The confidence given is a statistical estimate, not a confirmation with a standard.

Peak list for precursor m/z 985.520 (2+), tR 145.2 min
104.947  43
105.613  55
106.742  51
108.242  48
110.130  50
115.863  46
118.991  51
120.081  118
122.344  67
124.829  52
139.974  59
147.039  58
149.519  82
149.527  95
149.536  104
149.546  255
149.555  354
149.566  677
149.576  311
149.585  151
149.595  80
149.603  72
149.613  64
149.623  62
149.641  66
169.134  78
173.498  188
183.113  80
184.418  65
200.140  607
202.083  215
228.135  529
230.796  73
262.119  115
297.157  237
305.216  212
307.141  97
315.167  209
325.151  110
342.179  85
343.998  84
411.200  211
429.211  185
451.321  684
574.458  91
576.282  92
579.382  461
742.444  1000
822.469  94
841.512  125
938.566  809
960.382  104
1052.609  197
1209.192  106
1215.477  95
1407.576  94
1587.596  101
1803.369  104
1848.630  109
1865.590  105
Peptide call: NINSINFDNPVYQK(+304.21)
Posterior probability: 99%
PTMs: a TMTpro tag on K14
Molecular formula: C82[13C]7H137N21[15N]2O27
From protein: Low-density lipoprotein receptor (Ldlr, P35951)
Protein's organism: Mus musculus
Residues whose order the peaks leave open: N1-I2, I5-D8
Marked peaks: 120.081 (F immonium), 200.140 (a2), 202.083 (internal NS), 228.135 (b2), 262.119 (internal NF), 297.157 (internal INS-H2O), 305.216 (tag ion), 315.167 (internal INS), 325.151 (b3-NH3), 342.179 (b3), 411.200 (b4-H2O), 429.211 (b4), 451.321 (y1), 579.382 (y2), 742.444 (y3), 841.512 (y4), 938.566 (y5), 1052.609 (y6)

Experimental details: Species of origin: Mus musculus. Proteolysis was carried out with trypsin. Spectra were acquired by HCD fragmentation; the instrument was Orbitrap Fusion.